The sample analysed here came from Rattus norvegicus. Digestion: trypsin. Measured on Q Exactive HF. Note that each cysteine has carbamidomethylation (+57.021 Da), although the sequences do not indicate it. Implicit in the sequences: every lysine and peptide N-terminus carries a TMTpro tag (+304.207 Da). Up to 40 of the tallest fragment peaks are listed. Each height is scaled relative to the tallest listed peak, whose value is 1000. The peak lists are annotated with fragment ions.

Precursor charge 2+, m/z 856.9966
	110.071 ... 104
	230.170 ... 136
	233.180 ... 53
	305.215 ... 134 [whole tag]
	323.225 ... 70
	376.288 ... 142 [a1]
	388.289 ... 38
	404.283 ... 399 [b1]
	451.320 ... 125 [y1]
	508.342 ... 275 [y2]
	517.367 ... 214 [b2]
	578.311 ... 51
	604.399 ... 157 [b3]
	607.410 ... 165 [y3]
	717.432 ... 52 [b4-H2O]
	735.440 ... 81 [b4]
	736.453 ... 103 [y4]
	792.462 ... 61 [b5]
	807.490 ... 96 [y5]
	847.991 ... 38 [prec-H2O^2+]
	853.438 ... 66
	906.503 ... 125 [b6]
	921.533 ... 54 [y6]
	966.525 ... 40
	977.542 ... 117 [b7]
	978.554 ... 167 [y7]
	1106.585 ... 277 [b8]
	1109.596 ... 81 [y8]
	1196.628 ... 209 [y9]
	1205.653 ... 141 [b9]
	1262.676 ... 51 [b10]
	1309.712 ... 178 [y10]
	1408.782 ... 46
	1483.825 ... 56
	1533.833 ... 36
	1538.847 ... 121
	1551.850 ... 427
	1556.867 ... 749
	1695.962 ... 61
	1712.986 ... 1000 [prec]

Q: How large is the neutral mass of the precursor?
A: By the relation M = (m/z − 1.00728) × 2, M is 1711.979 Da.

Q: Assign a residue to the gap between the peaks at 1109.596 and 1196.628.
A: Subtraction gives 87.032, which matches the residue mass of serine (S) (87.032).

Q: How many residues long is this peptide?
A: 11 residues long.

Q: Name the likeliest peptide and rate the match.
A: VISMGNAEVGK [firm]

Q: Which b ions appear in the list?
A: b1, b2, b3, b4, b5, b6, b7, b8, b9 and b10.

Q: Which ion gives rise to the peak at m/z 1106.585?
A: m/z 1106.585, ion b8, the first 8 residues (VISMGNAE), charge 1+.

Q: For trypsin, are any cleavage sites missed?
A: The peptide contains none.

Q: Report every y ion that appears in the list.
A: y1, y2, y3, y4, y5, y6, y7, y8, y9 and y10.